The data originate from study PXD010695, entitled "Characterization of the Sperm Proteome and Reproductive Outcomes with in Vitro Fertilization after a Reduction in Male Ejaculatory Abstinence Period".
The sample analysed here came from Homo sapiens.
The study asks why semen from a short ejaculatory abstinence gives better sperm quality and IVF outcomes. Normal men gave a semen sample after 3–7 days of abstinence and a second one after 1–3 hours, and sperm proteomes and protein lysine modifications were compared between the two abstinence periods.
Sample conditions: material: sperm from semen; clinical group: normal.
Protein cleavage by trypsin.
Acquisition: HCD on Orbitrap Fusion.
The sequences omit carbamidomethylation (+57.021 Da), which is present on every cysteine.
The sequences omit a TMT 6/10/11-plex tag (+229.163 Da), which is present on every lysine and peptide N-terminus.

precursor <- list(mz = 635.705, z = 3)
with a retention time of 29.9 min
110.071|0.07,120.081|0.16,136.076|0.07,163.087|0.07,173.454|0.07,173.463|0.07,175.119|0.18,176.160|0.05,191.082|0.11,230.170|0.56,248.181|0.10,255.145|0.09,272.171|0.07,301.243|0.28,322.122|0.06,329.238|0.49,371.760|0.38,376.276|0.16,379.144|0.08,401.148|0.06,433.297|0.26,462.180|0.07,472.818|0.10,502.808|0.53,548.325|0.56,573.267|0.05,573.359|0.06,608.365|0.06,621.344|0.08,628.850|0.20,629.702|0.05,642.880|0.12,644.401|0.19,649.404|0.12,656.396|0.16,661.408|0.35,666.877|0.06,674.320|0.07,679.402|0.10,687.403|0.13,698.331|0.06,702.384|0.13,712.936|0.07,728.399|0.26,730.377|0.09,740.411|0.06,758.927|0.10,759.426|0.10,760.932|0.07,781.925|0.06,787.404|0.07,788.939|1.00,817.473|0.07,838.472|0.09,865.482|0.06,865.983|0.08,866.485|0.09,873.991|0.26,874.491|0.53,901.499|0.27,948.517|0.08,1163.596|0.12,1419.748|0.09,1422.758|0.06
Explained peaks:
y1 175.119
y2 272.171
y4^2 371.760
y6^2 502.808
y9^2 666.877
y10^2 740.411
y11^2 788.939
b1 329.238
b3 573.359
b4 687.403
b6 901.499
b8 1163.596
b9^2 760.932
b10^2 817.473
y2-NH3 255.145
a1 301.243
p-H2O^3 629.702
PFNVD internal 573.267
imm F 120.081
intact tag 230.170
Candidate sequences:
- VPFNVDFDKLPR (confident)
Modifications: only the fixed ones; Elemental formula: C84[13C]8H143N19[15N]2O22; Calculated monoisotopic mass: 1904.0926 Da; Matched intensity: 45%; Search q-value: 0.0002; Protein's organism: Homo sapiens; Order not shown by the fragments: V5-D6, F7-D8